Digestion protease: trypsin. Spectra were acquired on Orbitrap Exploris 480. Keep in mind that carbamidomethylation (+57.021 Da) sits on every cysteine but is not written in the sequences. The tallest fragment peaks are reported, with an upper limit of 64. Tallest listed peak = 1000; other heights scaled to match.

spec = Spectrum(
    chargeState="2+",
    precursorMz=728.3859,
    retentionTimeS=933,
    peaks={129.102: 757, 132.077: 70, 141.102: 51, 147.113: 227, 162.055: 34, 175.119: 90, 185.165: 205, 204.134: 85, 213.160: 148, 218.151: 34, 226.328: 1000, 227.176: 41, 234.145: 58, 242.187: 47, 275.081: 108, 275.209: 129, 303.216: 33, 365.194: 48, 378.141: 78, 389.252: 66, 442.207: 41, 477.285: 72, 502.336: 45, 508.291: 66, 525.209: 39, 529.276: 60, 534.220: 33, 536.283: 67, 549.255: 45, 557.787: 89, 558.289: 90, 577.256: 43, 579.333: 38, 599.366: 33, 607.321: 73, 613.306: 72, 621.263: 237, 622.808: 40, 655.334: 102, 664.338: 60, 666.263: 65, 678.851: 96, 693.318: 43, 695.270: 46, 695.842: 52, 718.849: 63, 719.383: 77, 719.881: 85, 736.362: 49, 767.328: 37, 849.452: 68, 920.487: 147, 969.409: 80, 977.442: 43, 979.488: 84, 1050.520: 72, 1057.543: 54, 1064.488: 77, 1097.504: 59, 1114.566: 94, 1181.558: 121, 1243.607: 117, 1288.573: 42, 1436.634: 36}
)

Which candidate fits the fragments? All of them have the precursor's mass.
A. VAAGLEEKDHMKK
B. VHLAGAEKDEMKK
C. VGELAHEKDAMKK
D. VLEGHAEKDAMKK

D (VLEGHAEKDAMKK). b and y ions matched in the spectrum: 6 for A, 6 for B, 13 for C and 19 for D.

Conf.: almost certain
Marked peaks:
129.102  y1-H2O
147.113  y1
185.165  a2
213.160  b2
275.209  y2
477.285  y4
508.291  a5
529.276  y9++
536.283  b5
557.787  y10++
558.289  y10++ M+1
607.321  b6
613.306  y11-H2O++
655.334  b12++
678.851  y12++
719.383  prec-H2O++
719.881  prec-H2O++ M+1
736.362  b7
849.452  y7
920.487  y8
979.488  b9
1050.520  b10
1057.543  y9
1114.566  y10
1181.558  b11
1243.607  y11